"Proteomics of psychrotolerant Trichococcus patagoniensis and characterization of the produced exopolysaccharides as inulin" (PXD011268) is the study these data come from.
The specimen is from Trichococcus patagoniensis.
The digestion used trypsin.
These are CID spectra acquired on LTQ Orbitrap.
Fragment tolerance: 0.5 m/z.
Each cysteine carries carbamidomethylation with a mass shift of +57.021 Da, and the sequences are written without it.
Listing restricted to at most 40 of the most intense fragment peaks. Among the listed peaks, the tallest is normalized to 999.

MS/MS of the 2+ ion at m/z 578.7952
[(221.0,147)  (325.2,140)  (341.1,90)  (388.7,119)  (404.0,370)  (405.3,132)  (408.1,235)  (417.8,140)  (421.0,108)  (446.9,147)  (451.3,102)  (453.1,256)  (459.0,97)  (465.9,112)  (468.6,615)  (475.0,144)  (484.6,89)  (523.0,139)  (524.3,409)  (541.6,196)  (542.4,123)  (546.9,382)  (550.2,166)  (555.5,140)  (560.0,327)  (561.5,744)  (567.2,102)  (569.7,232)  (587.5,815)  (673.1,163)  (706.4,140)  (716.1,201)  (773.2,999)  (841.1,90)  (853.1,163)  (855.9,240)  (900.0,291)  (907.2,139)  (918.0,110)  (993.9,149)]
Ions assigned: [(587.5, "y4"), (716.1, "y5"), (773.2, "y6"), (468.6, "y7(2+)"), (221.0, "b2"), (569.7, "p-H2O(2+)")]
Top candidate: YGYGELWLR - near certain, 99%
Elemental formula: C56H77N13O14 | Theoretical neutral mass: 1155.5713 Da | Explained intensity: 32% | Protein: UDP-galactopyranose mutase (C8U37_10244, A0A2T5IQ39) | Residues: 205-213 | Protein's organism: Trichococcus patagoniensis